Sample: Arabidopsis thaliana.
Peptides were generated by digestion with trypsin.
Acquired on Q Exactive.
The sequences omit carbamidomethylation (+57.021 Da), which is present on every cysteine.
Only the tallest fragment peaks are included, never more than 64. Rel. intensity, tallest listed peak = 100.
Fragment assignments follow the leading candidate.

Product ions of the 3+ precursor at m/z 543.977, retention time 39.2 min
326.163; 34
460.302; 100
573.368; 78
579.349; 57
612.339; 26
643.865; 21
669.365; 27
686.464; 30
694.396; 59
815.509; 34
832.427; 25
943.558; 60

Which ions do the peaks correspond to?
y6 573.37, y7 +I 686.46, y8 +E 815.51, y9 +Q 943.56, y11 2+ +TL 579.35, y12 2+ +E 643.87, y13 2+ +T 694.40

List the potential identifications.
1. ELTETLQEIIGAGKK, probability 0.99

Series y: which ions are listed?
y6, y7, y8, y9, y11, y12 and y13.

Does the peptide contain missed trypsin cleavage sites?
It contains 1, located after K14.

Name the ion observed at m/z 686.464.
The peak at m/z 686.464 is y7: the last 7 residues (IIGAGKK), charge 1+.

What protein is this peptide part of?
ATP synthase subunit O, mitochondrial (At5g13450, Q96251), residues 176 to 190; number of other genes with the same peptide: 2.